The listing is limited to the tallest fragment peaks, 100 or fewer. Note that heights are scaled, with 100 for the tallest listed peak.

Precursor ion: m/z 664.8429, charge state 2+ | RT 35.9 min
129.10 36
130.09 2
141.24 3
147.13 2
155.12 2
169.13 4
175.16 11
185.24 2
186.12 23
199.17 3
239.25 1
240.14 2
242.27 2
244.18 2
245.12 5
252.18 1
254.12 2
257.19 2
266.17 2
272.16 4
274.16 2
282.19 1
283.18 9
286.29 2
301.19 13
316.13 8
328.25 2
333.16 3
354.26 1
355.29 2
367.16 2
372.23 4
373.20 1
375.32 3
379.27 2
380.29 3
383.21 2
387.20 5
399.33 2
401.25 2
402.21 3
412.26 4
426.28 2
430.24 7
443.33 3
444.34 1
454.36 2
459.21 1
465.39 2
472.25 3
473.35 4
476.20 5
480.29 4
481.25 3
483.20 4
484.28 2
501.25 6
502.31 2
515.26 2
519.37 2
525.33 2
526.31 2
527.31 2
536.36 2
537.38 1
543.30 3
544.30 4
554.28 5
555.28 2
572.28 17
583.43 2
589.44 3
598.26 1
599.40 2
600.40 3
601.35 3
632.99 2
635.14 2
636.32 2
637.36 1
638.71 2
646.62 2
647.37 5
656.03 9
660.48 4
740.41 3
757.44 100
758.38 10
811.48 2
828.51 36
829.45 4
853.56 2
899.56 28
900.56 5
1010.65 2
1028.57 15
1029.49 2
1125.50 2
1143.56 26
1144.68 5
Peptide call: GKDEAAPALTAER
Confidence in the match: almost certain
Elemental formula: C55H93N17O21
Intensity explained: 63%
Cleavages seen: 11 of 12
Order not shown by the fragments: A11-E12
Marked peaks: {"y7": 757.44, "y8": 828.51, "y9": 899.56, "y11": 1143.56, "b2": 186.12, "y10": 1028.57, "b3": 301.19, "y1": 175.16, "y7 iso1": 758.38, "precursor-H2O++": 656.03, "b3-H2O": 283.18, "b4": 430.24, "b5": 501.25, "y4": 476.20, "b6-H2O": 554.28, "y11 iso1": 1144.68, "y9 iso1": 900.56, "b2-NH3": 169.13, "a6": 544.30, "y8 iso1": 829.45, "b5-H2O": 483.20, "b4-H2O": 412.26, "y6": 660.48, "a5": 473.35, "y5": 589.44, "y3": 375.32, "a4": 402.21, "y12++": 636.32, "y7++": 379.27, "b5 iso1": 502.31, "y10 iso1": 1029.49}

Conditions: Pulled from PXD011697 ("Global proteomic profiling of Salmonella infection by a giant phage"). Origin (species): Salmonella phage SPN3US. Digest: trypsin. Measured on Orbitrap Fusion Lumos. Fragments were measured at unit resolution, so match them within 0.5 m/z.